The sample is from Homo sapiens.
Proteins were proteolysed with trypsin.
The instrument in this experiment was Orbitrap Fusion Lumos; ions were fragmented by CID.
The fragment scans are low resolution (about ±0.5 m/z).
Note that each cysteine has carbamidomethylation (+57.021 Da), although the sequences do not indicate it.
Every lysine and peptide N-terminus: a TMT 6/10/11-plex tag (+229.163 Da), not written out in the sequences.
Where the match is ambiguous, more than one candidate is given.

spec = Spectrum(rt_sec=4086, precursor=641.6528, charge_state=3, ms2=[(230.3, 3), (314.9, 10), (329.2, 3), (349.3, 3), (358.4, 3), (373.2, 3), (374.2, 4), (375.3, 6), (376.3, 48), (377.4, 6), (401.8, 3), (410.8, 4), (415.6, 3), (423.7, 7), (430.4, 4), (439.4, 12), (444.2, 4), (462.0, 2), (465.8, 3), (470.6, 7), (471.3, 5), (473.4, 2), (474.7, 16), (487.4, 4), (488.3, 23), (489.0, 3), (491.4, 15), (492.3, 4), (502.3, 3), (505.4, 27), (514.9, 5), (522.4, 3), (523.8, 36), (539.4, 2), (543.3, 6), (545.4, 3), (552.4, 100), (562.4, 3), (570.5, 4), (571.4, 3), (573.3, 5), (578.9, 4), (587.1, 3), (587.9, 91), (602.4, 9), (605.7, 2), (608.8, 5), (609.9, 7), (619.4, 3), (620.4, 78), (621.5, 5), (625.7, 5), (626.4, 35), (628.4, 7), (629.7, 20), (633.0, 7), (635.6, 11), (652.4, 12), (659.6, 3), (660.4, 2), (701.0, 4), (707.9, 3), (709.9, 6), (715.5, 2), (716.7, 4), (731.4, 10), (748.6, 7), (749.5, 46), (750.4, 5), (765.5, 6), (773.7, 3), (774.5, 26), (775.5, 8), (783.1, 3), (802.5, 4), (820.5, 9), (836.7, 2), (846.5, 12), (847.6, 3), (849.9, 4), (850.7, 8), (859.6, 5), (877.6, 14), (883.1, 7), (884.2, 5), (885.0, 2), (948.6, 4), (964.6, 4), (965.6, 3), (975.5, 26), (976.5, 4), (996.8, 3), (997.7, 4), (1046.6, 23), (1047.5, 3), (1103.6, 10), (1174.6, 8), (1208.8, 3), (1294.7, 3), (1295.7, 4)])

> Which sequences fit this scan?
MLADDAEAGAEDEK
Chance of being right: 0.99

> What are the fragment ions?
376.3 y1 | 377.4 y1 13C | 439.4 y6^2 | 474.7 y7^2 | 487.4 y2-H2O | 488.3 b7^2 or y2-NH3 | 505.4 y2 | 523.8 b8^2 | 539.4 y8^2 | 545.4 b3 | 552.4 b9^2 | 587.9 b10^2 | 602.4 y3-H2O | 620.4 y3 | 621.5 y3 13C | 635.6 prec-H2O^3 | 652.4 b11^2 | 709.9 b12^2 | 731.4 y4-H2O | 749.5 y4 | 750.4 y4 13C | 774.5 b13^2 | 802.5 y5-H2O | 820.5 y5 | 846.5 b6 | 847.6 b6 13C | 877.6 y6 | 948.6 y7 | 975.5 b7 | 976.5 b7 13C | 1046.6 b8 | 1047.5 b8 13C | 1103.6 b9 | 1174.6 b10

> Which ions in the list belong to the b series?
b3, b6, b7, b8, b9, b10, b11, b12 and b13.

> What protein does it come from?
Zinc finger CCCH domain-containing protein 4 (ZC3H4, Q9UPT8), residues 481 to 494.

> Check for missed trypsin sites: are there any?
No missed cleavages.